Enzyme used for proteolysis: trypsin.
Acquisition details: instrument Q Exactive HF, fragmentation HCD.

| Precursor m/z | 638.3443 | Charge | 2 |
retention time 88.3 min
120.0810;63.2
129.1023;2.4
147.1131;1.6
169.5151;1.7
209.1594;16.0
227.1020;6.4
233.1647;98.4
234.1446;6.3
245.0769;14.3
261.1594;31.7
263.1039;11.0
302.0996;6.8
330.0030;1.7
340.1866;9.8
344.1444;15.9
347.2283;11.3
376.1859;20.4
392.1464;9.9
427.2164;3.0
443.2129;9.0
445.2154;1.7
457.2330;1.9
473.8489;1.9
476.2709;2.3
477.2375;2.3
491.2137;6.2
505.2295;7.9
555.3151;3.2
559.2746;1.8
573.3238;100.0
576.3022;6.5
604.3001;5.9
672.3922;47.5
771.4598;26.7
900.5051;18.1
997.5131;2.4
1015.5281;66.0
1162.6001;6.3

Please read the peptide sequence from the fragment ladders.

Charge 2+ and m/z 638.3443 put the neutral mass of the precursor at 1274.674 Da.

y series | from C-terminus | start H2O + H+ (19.018):
y1 147.1131: +128.0953 = K
y2 234.1446: +87.0315 = S
y3 347.2283: +113.0837 = L/I
y4 476.2709: +129.0426 = E
y5 573.3238: +97.0529 = P
y6 672.3922: +99.0684 = V
y7 771.4598: +99.0676 = V
y8 900.5051: +129.0453 = E
y9 1015.5281: +115.0230 = D
y10 1162.6001: +147.0720 = F
Intact peptide (MH+) less the final y ion: 113.08 = L/I

b ions, from the N-terminus, starting at a proton (1.007):
b2 261.1594: +260.1521 = a gap that fits F + L/I (order open)
b3 376.1859: +115.0265 = D
b4 505.2295: +129.0436 = E
b5 604.3001: +99.0706 = V

Match: LFDEVVPELSK, calculated mass 1274.676 Da. The steps do not tell L from I, so the letters chosen there are not shown by the ladders.

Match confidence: secure
Peak labels:
| m/z | ion |
|---|---|
| 120.0810 | immonium F |
| 129.1023 | y1-H2O |
| 147.1131 | y1 |
| 227.1020 | internal PE |
| 233.1647 | a2 |
| 234.1446 | y2 |
| 245.0769 | internal DE |
| 261.1594 | b2 |
| 263.1039 | internal FD |
| 340.1866 | internal PEL |
| 344.1444 | internal DEV |
| 347.2283 | y3 |
| 376.1859 | b3 |
| 392.1464 | internal FDE |
| 427.2164 | internal PELS |
| 443.2129 | internal DEVV |
| 476.2709 | y4 |
| 477.2375 | a4 |
| 491.2137 | internal FDEV |
| 505.2295 | b4 |
| 555.3151 | y5-H2O |
| 573.3238 | y5 |
| 576.3022 | a5 |
| 604.3001 | b5 |
| 672.3922 | y6 |
| 771.4598 | y7 |
| 900.5051 | y8 |
| 997.5131 | y9-H2O |
| 1015.5281 | y9 |
| 1162.6001 | y10 |